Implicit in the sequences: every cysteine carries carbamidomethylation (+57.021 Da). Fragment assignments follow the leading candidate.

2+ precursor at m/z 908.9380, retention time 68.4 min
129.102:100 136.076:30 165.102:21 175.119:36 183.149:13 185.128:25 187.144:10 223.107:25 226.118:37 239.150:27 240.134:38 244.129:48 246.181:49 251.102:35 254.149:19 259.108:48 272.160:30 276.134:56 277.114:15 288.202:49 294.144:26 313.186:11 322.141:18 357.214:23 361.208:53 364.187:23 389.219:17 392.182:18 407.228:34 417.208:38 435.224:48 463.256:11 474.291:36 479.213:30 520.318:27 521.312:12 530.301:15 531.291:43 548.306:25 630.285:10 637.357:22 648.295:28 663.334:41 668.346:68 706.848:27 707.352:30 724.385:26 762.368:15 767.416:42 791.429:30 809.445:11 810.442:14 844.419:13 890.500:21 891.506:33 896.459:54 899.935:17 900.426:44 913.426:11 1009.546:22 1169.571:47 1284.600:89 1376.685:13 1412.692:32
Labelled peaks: 175.119 = y1 | 259.108 = b2-H2O | 288.202 = y2 | 531.291 = y4 | 630.285 = b5-H2O | 648.295 = b5 | 668.346 = y5 | 706.848 = y11++ | 707.352 = y11++ M+1 | 762.368 = y12-NH3++ | 767.416 = y6 | 844.419 = y13++ | 896.459 = y7 | 899.935 = precursor-H2O++ | 900.426 = precursor-NH3++ | 1009.546 = y8 | 1169.571 = y9 | 1284.600 = y10 | 1412.692 = y11
Hits:
1) [+42.0106]-SFQKDCIEVHNELR [secure]
PTMs: acetylation on the N-terminus
Molecular formula: C77H121N23O26S
Calculated mass: 1815.8574 Da
Error: +2.2 ppm
Share of listed intensity explained: 36%
Bond coverage: 11 of 13
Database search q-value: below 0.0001
Protein match: SCP domain-containing protein (NEMVEDRAFT_v1g214210, A7SLP0)
Position in protein: 2-15
Taxon: Nematostella vectensis
Measured neutral mass: 1815.861 Da
Order taken from the database: F2-Q3, N11-E12

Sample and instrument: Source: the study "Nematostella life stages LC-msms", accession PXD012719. Organism: Nematostella vectensis. Digestion protease: trypsin. How were the spectra acquired? On Q Exactive, using HCD.